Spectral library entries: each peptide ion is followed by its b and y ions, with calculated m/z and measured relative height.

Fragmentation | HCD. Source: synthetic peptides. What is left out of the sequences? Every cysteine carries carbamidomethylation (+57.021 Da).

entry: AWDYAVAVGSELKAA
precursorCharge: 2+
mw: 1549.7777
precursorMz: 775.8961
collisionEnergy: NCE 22
mz_array: [161.092, 258.124, 289.187, 373.151, 607.251, 675.367, 695.854, 706.320, 731.372, 774.436, 777.357, 845.473, 876.425, 933.446, 944.541, 1015.578, 1178.642, 1262.605, 1293.668]
intensity_array: [256, 468, 314, 446, 430, 931, 208, 537, 1000, 410, 329, 835, 566, 172, 509, 346, 233, 211, 518]
annotation: ["y2", "b2", "y3", "b3", "b5", "y7", "b13++", "b6", "b14++", "y8", "b7", "y9", "b8", "b9", "y10", "y11", "y12", "b12", "y13"]

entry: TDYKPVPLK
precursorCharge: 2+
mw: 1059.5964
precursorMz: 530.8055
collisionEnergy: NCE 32
mz_array: [147.113, 217.082, 260.197, 341.237, 357.250, 380.145, 401.211, 422.768, 480.282, 508.240, 553.371, 605.293, 681.466, 704.361, 844.529, 914.498, 959.556]
intensity_array: [685, 402, 160, 65, 1000, 114, 130, 337, 161, 104, 968, 105, 223, 412, 263, 146, 51]
annotation: ["y1", "b2", "y2", "y6++", "y3", "b3", "b7++", "y7++", "y8++", "b4", "y5", "b5", "y6", "b6", "y7", "b8", "y8"]

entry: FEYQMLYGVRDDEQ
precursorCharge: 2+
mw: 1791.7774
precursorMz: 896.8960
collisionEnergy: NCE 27
mz_array: [147.076, 277.118, 440.182, 568.240, 662.274, 699.281, 818.364, 981.427, 1094.511, 1225.552, 1353.610, 1516.674, 1517.673, 1646.716]
intensity_array: [515, 556, 204, 160, 386, 145, 880, 1000, 644, 602, 180, 240, 229, 141]
annotation: ["y1", "b2", "b3", "b4", "y5", "b5", "y7", "y8", "y9", "y10", "y11", "y12", "b12", "b13"]

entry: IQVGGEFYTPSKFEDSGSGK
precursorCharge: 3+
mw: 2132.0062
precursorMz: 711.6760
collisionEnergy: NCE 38
mz_array: [147.113, 204.134, 242.150, 291.166, 341.218, 348.188, 435.220, 477.730, 521.246, 550.247, 569.772, 620.296, 679.289, 701.828, 775.362, 826.358, 896.905, 946.439, 954.453, 1041.485, 1138.537, 1239.585, 1402.649, 1549.717]
intensity_array: [125, 247, 1000, 156, 60, 152, 470, 36, 45, 252, 197, 85, 201, 17, 32, 308, 37, 28, 108, 122, 589, 192, 80, 30]
annotation: ["y1", "y2", "b2", "y3", "b3", "y4", "y5", "y9++", "y10++", "y6", "y11++", "y12++", "y7", "y13++", "y14++", "y8", "y17++", "y18++", "y9", "y10", "y11", "y12", "y13", "y14"]

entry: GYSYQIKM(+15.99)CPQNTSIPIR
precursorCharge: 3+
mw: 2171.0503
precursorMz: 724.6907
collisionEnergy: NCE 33
mz_array: [175.119, 221.092, 308.124, 385.256, 498.340, 513.291, 585.372, 593.306, 599.246, 686.420, 712.330, 730.871, 787.413, 800.462, 851.442, 928.521, 932.974, 976.490, 987.460, 1025.574, 1147.491, 1185.604, 1332.640]
intensity_array: [298, 487, 412, 1000, 232, 193, 700, 91, 32, 632, 80, 421, 309, 922, 91, 157, 102, 119, 33, 689, 95, 255, 82]
annotation: ["y1", "b2", "b3", "y3", "y4", "y9++", "y5", "y10++", "b5", "y6", "b6", "y12++", "y13++", "y7", "y14++", "y8", "y15++", "y16++", "b8", "y9", "b9", "y10", "y11"]

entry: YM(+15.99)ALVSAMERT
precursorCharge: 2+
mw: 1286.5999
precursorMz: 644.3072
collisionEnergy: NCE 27
mz_array: [120.066, 276.167, 311.106, 382.143, 405.209, 495.227, 536.250, 562.776, 584.778, 594.296, 607.287, 681.328, 694.319, 752.365, 793.387, 883.405, 906.471, 977.508, 1124.544]
intensity_array: [22, 34, 428, 434, 35, 216, 84, 52, 40, 107, 130, 16, 757, 8, 661, 6, 327, 1000, 29]
annotation: ["y1", "y2", "b2", "b3", "y3", "b4", "y4", "y10++", "b10++", "b5", "y5", "b6", "y6", "b7", "y7", "b8", "y8", "y9", "y10"]

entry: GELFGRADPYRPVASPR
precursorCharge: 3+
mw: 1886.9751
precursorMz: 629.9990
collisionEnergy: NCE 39
mz_array: [175.119, 187.071, 272.172, 300.155, 313.685, 330.677, 359.204, 391.735, 430.241, 447.224, 473.267, 521.793, 529.309, 579.307, 614.825, 626.362, 631.817, 660.346, 731.383, 794.921, 808.913, 846.410, 943.463, 1106.526]
intensity_array: [95, 97, 35, 66, 22, 6, 18, 10, 44, 8, 16, 1000, 33, 6, 14, 358, 16, 119, 20, 35, 14, 529, 10, 11]
annotation: ["y1", "b2", "y2", "b3", "y6++", "b6++", "y3", "y7++", "y4", "b4", "y8++", "y9++", "y5", "y10++", "y11++", "y6", "b11++", "b6", "b7", "y14++", "b15++", "b8", "b9", "b10"]

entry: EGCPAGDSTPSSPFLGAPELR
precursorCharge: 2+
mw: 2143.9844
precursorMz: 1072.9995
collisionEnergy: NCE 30
mz_array: [175.119, 288.203, 347.102, 514.298, 515.192, 585.336, 642.357, 687.240, 755.441, 875.320, 899.952, 999.562, 1086.594, 1173.626, 1270.679, 1371.727, 1458.759, 1573.786, 1630.807, 1798.897]
intensity_array: [83, 112, 115, 353, 32, 68, 337, 28, 83, 59, 247, 394, 103, 32, 1000, 136, 185, 67, 129, 26]
annotation: ["y1", "y2", "b3", "y4", "b5", "y5", "y6", "b7", "y7", "b9", "y18++", "y9", "y10", "y11", "y12", "y13", "y14", "y15", "y16", "y18"]

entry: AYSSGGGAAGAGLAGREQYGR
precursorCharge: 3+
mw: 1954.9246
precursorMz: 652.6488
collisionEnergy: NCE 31
mz_array: [175.119, 235.108, 322.140, 523.262, 553.789, 589.307, 617.818, 653.337, 688.855, 717.366, 745.877, 774.387, 817.903, 861.419, 907.390]
intensity_array: [27, 190, 54, 18, 27, 25, 167, 443, 63, 142, 256, 521, 466, 1000, 37]
annotation: ["y1", "b2", "b3", "y4", "y10++", "y11++", "y12++", "y13++", "y14++", "y15++", "y16++", "y17++", "y18++", "y19++", "b12"]

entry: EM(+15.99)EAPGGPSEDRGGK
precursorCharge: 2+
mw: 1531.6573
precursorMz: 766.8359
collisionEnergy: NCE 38
mz_array: [277.085, 406.128, 417.257, 423.209, 451.720, 480.231, 528.757, 532.284, 564.276, 845.411, 902.433, 959.454, 1056.507, 1127.544, 1256.587]
intensity_array: [197, 144, 126, 17, 19, 27, 299, 78, 21, 136, 99, 189, 1000, 97, 65]
annotation: ["b2", "b3", "y4", "y8++", "y9++", "y10++", "y11++", "y5", "y12++", "y8", "y9", "y10", "y11", "y12", "y13"]

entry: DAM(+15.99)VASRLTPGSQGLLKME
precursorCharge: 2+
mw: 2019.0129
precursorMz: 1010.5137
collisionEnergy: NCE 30
mz_array: [148.060, 187.071, 279.101, 334.107, 407.196, 433.175, 504.212, 520.280, 690.385, 694.335, 747.345, 750.877, 794.430, 807.419, 860.429, 905.476, 936.987, 953.000, 961.477, 962.498, 1059.550, 1115.551, 1160.598, 1202.583, 1273.682, 1330.642, 1387.663, 1500.748]
intensity_array: [39, 44, 110, 152, 623, 71, 48, 211, 68, 386, 80, 58, 33, 52, 143, 219, 514, 243, 1000, 216, 438, 37, 71, 68, 34, 89, 67, 74]
annotation: ["y1", "b2", "y2", "b3", "y3", "b4", "b5", "y4", "y6", "b14++", "b7", "b15++", "y15++", "b16++", "b8", "y8", "b18++", "y18++", "b9", "y9", "y10", "b11", "y11", "b12", "y12", "b13", "b14", "b15"]

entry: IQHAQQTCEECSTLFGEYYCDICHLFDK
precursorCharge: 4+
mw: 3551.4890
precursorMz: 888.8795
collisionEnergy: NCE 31
mz_array: [147.113, 242.150, 262.140, 330.179, 379.209, 409.208, 450.246, 522.292, 548.746, 578.305, 604.265, 613.267, 659.351, 685.797, 706.363, 767.329, 807.411, 819.382, 860.361, 932.466, 933.895, 990.437, 1047.493, 1207.523, 1225.527, 1370.587, 1533.650, 1719.714]
intensity_array: [1000, 613, 587, 239, 428, 664, 452, 714, 287, 672, 245, 546, 750, 432, 755, 534, 778, 833, 985, 537, 825, 606, 724, 723, 444, 743, 323, 409]
annotation: ["y1", "b2", "y2", "y5++", "b3", "y3", "b4", "y4", "b9++", "b5", "y9++", "b10++", "y5", "y10++", "b6", "y11++", "b7", "y6", "y13++", "y7", "y14++", "y15++", "y8", "y9", "b10", "y10", "y11", "y13"]

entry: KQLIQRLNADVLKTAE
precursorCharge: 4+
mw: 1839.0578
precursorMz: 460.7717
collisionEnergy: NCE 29
mz_array: [148.060, 219.098, 257.161, 281.166, 306.197, 320.145, 330.700, 332.210, 355.889, 370.245, 384.248, 440.790, 448.240, 483.329, 497.811, 533.330, 541.330, 561.324, 565.009, 590.844, 611.388, 615.346, 640.378, 660.393, 679.375, 696.920, 760.967, 775.420, 1180.680]
intensity_array: [201, 23, 20, 58, 5, 46, 31, 19, 12, 66, 28, 38, 294, 27, 244, 248, 23, 394, 39, 1000, 11, 11, 192, 83, 16, 46, 14, 15, 6]
annotation: ["y1", "y2", "b2", "y5++", "b5++", "y3", "y6++", "b8+++", "b9+++", "b3", "b6++", "b7++", "y4", "b4", "b8++", "b9++", "b14+++", "y5", "b15+++", "b10++", "b5", "y11++", "b11++", "y6", "y12++", "b12++", "b13++", "y7", "b10"]

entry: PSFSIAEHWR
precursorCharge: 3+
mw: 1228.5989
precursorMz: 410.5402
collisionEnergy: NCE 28
mz_array: [175.119, 185.092, 249.632, 349.672, 361.198, 406.214, 449.730, 498.257, 523.264, 566.780, 627.300, 698.337, 811.421, 898.453]
intensity_array: [302, 250, 303, 267, 290, 172, 491, 537, 604, 954, 321, 1000, 257, 664]
annotation: ["y1", "b2", "y3++", "y5++", "y2", "y6++", "y7++", "y3", "y8++", "y9++", "y4", "y5", "y6", "y7"]